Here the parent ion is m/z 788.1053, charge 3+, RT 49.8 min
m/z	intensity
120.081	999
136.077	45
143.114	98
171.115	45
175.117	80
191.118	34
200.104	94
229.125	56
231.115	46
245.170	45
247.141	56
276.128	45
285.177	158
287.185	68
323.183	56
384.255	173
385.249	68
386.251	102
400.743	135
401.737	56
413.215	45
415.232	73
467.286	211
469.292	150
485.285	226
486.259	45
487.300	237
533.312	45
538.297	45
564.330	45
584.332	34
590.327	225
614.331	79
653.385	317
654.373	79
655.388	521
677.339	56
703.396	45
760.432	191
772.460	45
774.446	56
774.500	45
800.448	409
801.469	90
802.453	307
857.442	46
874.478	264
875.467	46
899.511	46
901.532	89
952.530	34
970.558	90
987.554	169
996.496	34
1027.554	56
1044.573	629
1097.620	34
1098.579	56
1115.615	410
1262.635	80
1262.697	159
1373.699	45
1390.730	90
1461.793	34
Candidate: [iTRAQ4plex]-AAVTPAFVAQFAGLNGLGLSSAR 0.99
Modifications: an iTRAQ 4-plex tag on the N-terminus; Calculated monoisotopic mass: 2361.2927 Da; Error: +0.6 ppm; Protein match: Germin-like protein (COLO4_30755, A0A1R3H6Z9); Species: Corchorus olitorius
Annotation:
- 120.081: Imm-F
- 175.117: y1
- 200.104: AQ internal
- 229.125: y2-NH3
- 287.185: b2
- 386.251: b3
- 415.232: PAFV internal
- 469.292: b4-H2O
- 485.285: y10-H2O²⁺
- 487.300: b4
- 533.312: y5
- 590.327: y6
- 614.331: PAFVAQ internal
- 655.388: b6
- 703.396: y7
- 760.432: y8
- 802.453: b7
- 857.442: y9-NH3
- 874.478: y9
- 901.532: b8
- 987.554: y10
- 1027.554: y11-NH3
- 1044.573: y11
- 1097.620: y12-H2O
- 1098.579: y12-NH3
- 1115.615: y12
- 1262.697: y13
- 1373.699: y14-NH3
- 1390.730: y14
- 1461.793: y15

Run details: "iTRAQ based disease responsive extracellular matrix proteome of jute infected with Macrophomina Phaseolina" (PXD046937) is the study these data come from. The sample was taken from Corchorus olitorius. The study asks how the extracellular matrix (cell wall) proteome of jute seedlings changes over time after infection with the stem rot fungus Macrophomina phaseolina. An uninfected control and samples taken at 24, 48 and 96 hours post infection were labelled with iTRAQ 4-plex, pooled, split by SCX into eight fractions and analysed by LC-MS/MS, with four biological replicates described. Recorded for this sample: run type: fraction series; material: seedling extracellular matrix; extract: CaCl2-extracted cell wall proteins; itraq mix: uninfected control (114), Macrophomina phaseolina infected 24 h (115), 48 h (116), 96 h (117); fraction: SCX fraction 2. Digestion: trypsin. Instrument used: TripleTOF 6600.